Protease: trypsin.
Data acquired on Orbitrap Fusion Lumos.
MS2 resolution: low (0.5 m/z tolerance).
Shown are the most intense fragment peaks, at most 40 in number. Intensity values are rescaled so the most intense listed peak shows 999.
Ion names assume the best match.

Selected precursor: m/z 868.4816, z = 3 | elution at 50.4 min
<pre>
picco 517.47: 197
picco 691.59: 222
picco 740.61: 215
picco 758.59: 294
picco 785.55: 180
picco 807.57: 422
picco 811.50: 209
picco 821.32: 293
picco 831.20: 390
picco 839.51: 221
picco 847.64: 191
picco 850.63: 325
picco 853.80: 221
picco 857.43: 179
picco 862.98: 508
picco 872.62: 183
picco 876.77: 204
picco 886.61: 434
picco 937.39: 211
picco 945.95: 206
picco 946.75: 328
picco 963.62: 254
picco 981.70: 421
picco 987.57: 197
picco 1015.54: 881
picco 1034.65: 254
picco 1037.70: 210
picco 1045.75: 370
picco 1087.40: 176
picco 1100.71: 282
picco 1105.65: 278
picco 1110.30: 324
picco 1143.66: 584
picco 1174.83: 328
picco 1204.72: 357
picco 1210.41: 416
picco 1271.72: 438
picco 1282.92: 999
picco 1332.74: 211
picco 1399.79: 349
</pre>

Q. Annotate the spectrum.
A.
| m/z | ion |
|---|---|
| 517.47 | y4 |
| 758.59 | y6 +QL |
| 886.61 | y7 +Q |
| 1015.54 | y8 +E |
| 1143.66 | y9 +K |
| 1271.72 | y10 +Q |
| 1399.79 | y11 +Q |
| 785.55 | y13++ +AV |
| 821.32 | y14++ +A |
| 945.95 | y16++ +HL |
| 981.70 | y17++ +A |
| 1045.75 | y18++ +K |
| 1110.30 | y19++ +E |
| 1174.83 | y20++ +E |
| 1210.41 | y21++ +A |
| 831.20 | y22+++ +A |
| 963.62 | b9 |
| 1034.65 | b10 +A |
| 1105.65 | b11 +A |
| 1204.72 | b12 +V |
| 1332.74 | b13 +Q |
| 987.57 | b18++ |
| 1100.71 | b20++ +LL |
| 691.59 | y11-H2O++ or y18-H2O+++ |
| 740.61 | y19+++ or y6-H2O |
| 850.63 | b8 or b16-H2O++ |

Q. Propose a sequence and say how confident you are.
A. IAAEEKAHLAAVQQKEQQLLQTR
Reliability: 99%

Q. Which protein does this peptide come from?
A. Plectin isoform X1 (PLEC, A0A6J0ULI9), residues 2192 to 2214.

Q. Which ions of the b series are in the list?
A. b9, b10, b11, b12, b13, b18 and b20.

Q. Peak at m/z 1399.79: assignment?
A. You are looking at y11 at m/z 1399.79, which corresponds to the last 11 residues (QQKEQQLLQTR), charge 1+.

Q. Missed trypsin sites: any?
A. Cleavage did not occur after K6 and K15; the total is 2.